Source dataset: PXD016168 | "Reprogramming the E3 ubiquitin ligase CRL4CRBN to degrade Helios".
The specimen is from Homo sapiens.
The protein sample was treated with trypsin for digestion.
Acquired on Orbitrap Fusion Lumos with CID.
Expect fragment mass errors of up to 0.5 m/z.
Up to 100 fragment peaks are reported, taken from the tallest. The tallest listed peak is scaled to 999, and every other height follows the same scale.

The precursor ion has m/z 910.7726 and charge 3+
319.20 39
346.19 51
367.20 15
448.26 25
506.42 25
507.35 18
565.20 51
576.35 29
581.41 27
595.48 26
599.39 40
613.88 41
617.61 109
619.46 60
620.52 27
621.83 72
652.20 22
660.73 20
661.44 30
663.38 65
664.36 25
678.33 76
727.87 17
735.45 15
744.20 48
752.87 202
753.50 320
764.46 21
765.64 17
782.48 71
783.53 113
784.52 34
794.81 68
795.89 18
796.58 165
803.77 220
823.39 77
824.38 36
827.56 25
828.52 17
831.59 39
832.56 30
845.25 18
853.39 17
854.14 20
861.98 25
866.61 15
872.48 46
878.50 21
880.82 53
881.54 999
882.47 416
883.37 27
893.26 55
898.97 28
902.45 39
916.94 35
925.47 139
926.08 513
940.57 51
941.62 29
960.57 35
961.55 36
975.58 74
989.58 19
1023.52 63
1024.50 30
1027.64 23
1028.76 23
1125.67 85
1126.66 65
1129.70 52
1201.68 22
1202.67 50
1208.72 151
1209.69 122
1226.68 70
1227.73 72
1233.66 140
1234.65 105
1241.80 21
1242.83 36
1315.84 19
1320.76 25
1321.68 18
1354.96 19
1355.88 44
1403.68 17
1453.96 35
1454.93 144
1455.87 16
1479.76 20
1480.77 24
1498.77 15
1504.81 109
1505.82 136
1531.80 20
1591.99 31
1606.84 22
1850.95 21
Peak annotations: [(319.20, "y3 +GSR"), (448.26, "y4 +E"), (576.35, "y5 +Q"), (663.38, "y6 +S"), (823.39, "y7 +C[+57.0215]"), (1023.52, "y9 +LS"), (1233.66, "y11 +PL"), (617.61, "y11^2+"), (1320.76, "y12 +S"), (1504.81, "y14 +PS"), (752.87, "y14^2+"), (803.77, "y15^2+ +T"), (925.47, "y17^2+ +PF"), (782.48, "b6"), (881.54, "b7 +V"), (1125.67, "b9 +PF"), (1226.68, "b10 +T"), (764.46, "b6-H2O"), (783.53, "b7-H3PO4"), (960.57, "b8-H2O"), (1027.64, "b9-H3PO4"), (1208.72, "b10-H2O"), (1479.76, "b13-H2O"), (861.98, "b16-H3PO4^2+"), (664.36, "y6 isotope"), (784.52, "b7-H3PO4 isotope"), (824.38, "y7 isotope"), (882.47, "b7 isotope"), (1024.50, "y9 isotope"), (1126.66, "b9 isotope"), (1209.69, "b10-H2O isotope"), (1234.65, "y11 isotope"), (1321.68, "y12 isotope")]
Candidates, best first:
* [+229.1629]-GVS[+79.9663]ASAVPFTPSSPLLSC[+57.0215]SQEGSR (possible)
* [+229.1629]-GVSAS[+79.9663]AVPFTPSSPLLSC[+57.0215]SQEGSR (possible)
Positional isomers that this scan does not fully resolve.
Protein match: ARF GTPase-activating protein GIT1 (GIT1, Q9Y2X7)
Residues: 559-582
Taxon: Homo sapiens
Observed mass: 2729.296 Da